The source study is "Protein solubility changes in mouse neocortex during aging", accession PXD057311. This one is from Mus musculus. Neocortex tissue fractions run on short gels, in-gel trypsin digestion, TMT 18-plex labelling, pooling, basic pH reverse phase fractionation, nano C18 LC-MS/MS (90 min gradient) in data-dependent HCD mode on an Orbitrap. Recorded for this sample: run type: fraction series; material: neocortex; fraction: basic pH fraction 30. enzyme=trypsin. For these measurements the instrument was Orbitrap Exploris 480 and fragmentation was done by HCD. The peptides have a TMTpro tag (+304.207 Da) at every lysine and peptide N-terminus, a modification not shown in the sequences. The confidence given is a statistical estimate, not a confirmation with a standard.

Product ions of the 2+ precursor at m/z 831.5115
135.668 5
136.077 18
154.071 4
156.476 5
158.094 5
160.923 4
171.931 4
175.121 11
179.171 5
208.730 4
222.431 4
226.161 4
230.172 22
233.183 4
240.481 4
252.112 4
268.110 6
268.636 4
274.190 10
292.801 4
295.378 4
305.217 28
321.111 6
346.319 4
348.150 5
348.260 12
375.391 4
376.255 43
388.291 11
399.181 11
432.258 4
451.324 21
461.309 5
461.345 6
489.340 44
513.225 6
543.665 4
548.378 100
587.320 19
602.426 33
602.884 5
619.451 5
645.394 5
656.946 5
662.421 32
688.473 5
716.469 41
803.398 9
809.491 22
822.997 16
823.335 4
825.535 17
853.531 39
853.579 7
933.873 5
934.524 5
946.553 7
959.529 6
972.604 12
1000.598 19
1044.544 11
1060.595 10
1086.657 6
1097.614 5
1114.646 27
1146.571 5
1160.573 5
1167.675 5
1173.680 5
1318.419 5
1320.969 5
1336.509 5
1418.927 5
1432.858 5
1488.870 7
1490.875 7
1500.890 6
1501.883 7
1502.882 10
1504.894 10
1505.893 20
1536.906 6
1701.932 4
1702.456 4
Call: AIINHFNPK
ID confidence: near certain, 99%
Mods: only the fixed ones
Share of listed intensity explained: 60%
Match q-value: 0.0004
Protein: Armadillo-like helical domain-containing protein 3 (Armh3, Q6PD19)
Order not fixed by the main ion series: none
Assigned peaks: 252.11 internal-NH, 305.22 whole tag, 348.26 a1, 376.26 b1, 399.18 internal-NHF, 451.32 y1, 461.35 a2, 489.34 b2, 513.23 internal-NHFN, 548.38 y2, 602.43 b3, 645.39 y3-17, 662.42 y3, 688.47 a4, 716.47 b4, 809.49 y4, 823.00 precursor-17^2+, 825.54 a5, 853.53 b5, 946.55 y5, 972.60 a6, 1000.60 b6, 1060.60 y6, 1097.61 b7-17, 1114.65 b7, 1173.68 y7